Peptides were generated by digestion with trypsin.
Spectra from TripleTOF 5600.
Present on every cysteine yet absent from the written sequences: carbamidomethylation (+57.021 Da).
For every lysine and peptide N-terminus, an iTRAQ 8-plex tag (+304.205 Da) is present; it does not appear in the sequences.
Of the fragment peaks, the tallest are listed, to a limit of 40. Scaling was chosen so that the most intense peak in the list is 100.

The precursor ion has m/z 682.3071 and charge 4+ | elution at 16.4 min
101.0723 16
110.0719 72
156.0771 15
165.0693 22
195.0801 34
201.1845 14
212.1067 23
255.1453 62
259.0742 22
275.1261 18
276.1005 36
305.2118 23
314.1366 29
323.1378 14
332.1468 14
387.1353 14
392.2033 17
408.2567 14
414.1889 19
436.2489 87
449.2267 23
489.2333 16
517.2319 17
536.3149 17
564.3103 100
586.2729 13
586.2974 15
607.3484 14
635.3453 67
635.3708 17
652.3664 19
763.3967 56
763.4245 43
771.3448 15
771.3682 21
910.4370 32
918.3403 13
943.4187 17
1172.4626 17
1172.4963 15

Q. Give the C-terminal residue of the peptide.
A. Valine, symbol V.

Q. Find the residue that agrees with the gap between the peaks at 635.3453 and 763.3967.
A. The two peaks differ by 128.0514; this matches glutamine (Q), residue mass 128.0586.

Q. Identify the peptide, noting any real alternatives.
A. MQAQM(ox)QM(ox)QLQGGDGDGGAHGHHV (prob. 99%)

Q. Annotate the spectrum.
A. 564.31 [b2+]; 436.25 [b1+]; 110.07 [imm H]; 635.35 [b3+]; 255.15 [y2+]; 763.40 [b4+]; 276.10 [int(QM(ox))]; 910.44 [b5+]; 305.21 [cleaved tag]; 449.23 [y4+]; 771.37 [y8+]; 275.13 [int(HH)]; 536.31 [a2+]; 392.20 [y3+]; 943.42 [y10+]; 101.07 [imm Q]; 1172.50 [y13+]; 771.34 [y16++]; 332.15 [int(HGH)]; 408.26 [a1+]; 607.35 [a3+]; 586.27 [y5+]

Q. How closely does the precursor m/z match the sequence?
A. The m/z calculates to 682.3088, so the error is -2.5 ppm.

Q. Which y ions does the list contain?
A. y2, y3, y4, y5, y8, y10, y13 and y16.